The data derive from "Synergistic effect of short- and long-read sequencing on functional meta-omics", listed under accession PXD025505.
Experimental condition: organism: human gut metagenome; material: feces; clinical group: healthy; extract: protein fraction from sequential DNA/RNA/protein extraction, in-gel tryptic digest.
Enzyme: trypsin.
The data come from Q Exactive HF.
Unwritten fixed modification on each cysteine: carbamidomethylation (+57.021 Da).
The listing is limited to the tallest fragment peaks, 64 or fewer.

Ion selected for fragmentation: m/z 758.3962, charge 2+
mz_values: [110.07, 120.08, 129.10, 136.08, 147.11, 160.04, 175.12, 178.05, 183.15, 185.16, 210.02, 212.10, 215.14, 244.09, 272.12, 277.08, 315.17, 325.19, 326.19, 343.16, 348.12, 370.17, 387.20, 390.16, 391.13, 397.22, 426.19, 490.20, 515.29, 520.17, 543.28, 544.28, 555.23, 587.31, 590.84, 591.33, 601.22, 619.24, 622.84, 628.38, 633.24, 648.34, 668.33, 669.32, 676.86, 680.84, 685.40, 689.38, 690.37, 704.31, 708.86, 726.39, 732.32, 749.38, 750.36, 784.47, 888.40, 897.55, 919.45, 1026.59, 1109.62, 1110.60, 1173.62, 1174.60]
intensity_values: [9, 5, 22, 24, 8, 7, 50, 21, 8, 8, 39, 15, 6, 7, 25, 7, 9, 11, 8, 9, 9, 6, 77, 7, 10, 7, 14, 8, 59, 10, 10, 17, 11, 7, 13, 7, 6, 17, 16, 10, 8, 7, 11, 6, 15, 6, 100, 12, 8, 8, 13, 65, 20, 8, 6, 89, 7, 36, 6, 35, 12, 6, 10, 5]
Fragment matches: y1 = 175.12, y3 = 387.20, y4 = 515.29, y5 = 628.38, y6 = 685.40, y7 = 784.47, y8 = 897.55, y9 = 1026.59, y10 = 1173.62, y11²⁺ = 622.84, y13²⁺ = 708.86, b3 = 272.12, b4 = 343.16, b5 = 490.20, b6 = 619.24, b7 = 732.32, y3-NH3 = 370.17, y10-CH4SO = 1109.62, y11-CH4SO²⁺ = 590.84, y13-CH4SO²⁺ = 676.86, b5-CH4SO = 426.19, b7-CH4SO = 668.33, a2 = 129.10, a4 = 315.17, p-CH4SO²⁺ = 726.39, internal M[+15.9949]E = 277.08, internal AM[+15.9949]E = 348.12, internal GDAM[+15.9949] = 391.13
Top hit: VGDAM[+15.9949]EIVGIKPDR [99%]
PTMs: oxidation on M5 | Monoisotopic mass: 1514.7763 Da | Precursor error: +1.0 ppm | Explained intensity: 69% | Bonds covered: 11 of 13 | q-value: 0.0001 | Precursor neutral mass: 1514.778 Da